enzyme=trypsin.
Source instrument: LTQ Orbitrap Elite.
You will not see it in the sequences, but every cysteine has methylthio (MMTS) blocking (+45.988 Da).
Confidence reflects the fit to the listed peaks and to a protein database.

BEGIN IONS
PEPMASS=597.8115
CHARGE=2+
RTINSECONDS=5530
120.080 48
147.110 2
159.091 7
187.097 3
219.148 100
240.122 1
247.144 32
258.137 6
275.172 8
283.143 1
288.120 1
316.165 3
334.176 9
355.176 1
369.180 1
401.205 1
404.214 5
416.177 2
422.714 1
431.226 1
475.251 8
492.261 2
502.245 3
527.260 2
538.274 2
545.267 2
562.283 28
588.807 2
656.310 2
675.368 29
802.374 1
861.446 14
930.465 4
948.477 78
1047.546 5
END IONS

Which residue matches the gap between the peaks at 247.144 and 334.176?
With a residue mass of 87.032, serine (S) matches the gap of 87.032.

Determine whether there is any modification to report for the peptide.
No modification to report.

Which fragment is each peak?
120.080 Imm-F, 159.091 Imm-W, 219.148 a(2), 247.144 b(2), 275.172 y(2), 288.120 internal SAE, 316.165 b(3)-H2O, 334.176 b(3), 401.205 internal LSAE, 404.214 y(3), 416.177 internal SAEQ, 422.714 y(7)-NH3²⁺, 431.226 y(7)²⁺, 475.251 y(4), 502.245 b(4)-H2O, 562.283 y(5), 588.807 parent-H2O²⁺, 675.368 y(6), 861.446 y(7), 930.465 y(8)-H2O, 948.477 y(8), 1047.546 y(9)

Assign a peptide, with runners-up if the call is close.
FVSWLSAEQK
Assignment confidence: 99%
Runners-up: none found

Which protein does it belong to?
F-BAR domain-containing protein (HPBE_LOCUS9834, A0A3P7ZEG5), residues 558 to 567.

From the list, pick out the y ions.
y2, y3, y4, y5, y6, y7, y8 and y9.

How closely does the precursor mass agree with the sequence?
Error in ppm: +0.3 (calculated m/z 597.8113).